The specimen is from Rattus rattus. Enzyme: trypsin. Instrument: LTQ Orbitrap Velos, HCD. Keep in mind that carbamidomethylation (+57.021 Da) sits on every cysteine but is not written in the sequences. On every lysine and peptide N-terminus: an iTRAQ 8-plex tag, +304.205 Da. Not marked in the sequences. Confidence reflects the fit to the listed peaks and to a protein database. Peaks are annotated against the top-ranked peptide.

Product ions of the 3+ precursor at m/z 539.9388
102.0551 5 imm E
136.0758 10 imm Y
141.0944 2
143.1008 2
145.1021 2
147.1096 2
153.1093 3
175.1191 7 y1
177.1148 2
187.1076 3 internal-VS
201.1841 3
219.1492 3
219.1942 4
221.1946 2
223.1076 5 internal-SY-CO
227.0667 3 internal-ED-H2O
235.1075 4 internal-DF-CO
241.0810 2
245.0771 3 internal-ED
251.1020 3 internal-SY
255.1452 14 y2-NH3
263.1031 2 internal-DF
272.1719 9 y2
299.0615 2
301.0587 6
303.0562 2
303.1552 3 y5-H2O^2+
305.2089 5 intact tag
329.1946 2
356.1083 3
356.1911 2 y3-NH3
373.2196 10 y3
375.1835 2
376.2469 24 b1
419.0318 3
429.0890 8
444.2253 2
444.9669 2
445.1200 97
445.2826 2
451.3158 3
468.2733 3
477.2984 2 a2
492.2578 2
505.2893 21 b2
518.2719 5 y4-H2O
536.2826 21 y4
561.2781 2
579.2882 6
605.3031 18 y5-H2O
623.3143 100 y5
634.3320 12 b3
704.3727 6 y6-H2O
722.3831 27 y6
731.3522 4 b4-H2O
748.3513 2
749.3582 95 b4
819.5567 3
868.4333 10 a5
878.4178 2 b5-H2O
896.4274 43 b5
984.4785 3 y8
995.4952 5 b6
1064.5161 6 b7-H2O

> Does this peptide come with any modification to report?
No reportable modification.

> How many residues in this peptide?
11 residues long.

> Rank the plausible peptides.
* AEEDFVSYTPR 0.99

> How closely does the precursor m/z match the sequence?
Since the calculated m/z is 539.9402, the error works out to -2.7 ppm.